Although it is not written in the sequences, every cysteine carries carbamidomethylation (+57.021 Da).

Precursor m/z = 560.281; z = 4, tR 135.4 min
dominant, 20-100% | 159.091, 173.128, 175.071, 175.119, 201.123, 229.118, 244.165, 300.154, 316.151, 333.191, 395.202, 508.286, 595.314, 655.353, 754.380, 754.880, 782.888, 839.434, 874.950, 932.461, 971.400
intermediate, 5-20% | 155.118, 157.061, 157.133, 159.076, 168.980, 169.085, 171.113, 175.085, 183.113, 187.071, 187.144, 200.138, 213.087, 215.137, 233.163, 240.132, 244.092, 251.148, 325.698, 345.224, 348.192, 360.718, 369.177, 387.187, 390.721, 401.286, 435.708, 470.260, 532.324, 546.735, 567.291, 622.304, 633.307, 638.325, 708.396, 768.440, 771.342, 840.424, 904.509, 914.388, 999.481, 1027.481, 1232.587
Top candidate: SSSLDALGPTRKEEEASFWK
How sure: good, 90%
Intensity explained: 37% | Order taken from the database: S3-L4, P9-E15, S17-F18, W19-K20
Fragment annotation:
- 157.061: b2-H2O
- 159.091: immonium W
- 175.071: b2
- 244.092: b3-H2O
- 300.154: int(LDA)
- 316.151: int(SLD)
- 333.191: y2
- 369.177: int(KEE-H2O)
- 387.187: int(KEE)
- 567.291: y4
- 638.325: y5
- 754.380: y12 2+
- 754.880: y12 2+ iso1
- 782.888: y13 2+
- 839.434: y14 2+
- 874.950: y15 2+
- 932.461: y16 2+

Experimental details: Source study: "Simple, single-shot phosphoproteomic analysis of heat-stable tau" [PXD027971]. The study's record names Macaca mulatta and Rattus norvegicus. The sample: material: dorsolateral prefrontal cortex; time: 28.6 years of age; age group: aged; extract: heat-stable fraction, total lysate (unenriched). enzyme=trypsin. For these measurements the instrument was Q Exactive.